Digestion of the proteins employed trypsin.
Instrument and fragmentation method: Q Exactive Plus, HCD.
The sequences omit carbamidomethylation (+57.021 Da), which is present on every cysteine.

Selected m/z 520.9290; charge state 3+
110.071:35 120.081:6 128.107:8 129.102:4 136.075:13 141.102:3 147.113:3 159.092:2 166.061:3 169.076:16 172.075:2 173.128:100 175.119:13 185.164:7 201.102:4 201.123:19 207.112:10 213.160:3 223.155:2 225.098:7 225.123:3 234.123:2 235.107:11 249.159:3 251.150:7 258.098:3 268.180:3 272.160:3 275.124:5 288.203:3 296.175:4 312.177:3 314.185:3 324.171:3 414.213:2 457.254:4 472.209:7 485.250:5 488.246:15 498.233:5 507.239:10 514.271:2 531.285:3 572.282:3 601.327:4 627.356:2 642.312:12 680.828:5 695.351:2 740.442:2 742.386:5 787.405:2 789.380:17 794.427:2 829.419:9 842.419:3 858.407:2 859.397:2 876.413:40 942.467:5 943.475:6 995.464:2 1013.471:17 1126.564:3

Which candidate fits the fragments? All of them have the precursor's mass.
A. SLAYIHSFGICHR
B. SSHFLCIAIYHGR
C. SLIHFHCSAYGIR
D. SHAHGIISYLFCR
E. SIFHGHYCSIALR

The peptide is SLAYIHSFGICHR (A). The b and y ion matches total 12 for A, 2 for B, 4 for C, 2 for D and 5 for E.

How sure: almost certain, 99%
Labelled peaks: imm H 110.07; imm F 120.08; imm Y 136.08; a2 173.13; y1 175.12; b2 201.12; int AY-CO 207.11; int IH-CO 223.16; int HS 225.10; int AY 235.11; int IH 251.15; b3 272.16; y2 312.18; int YIH 414.21; y3 472.21; int AYIH 485.25; y8-H2O²⁺ 498.23; y8²⁺ 507.24; y5 642.31; y11²⁺ 680.83; y6 789.38; y7-H2O 858.41; y7 876.41; y8-H2O 995.46; y8 1013.47; y9 1126.56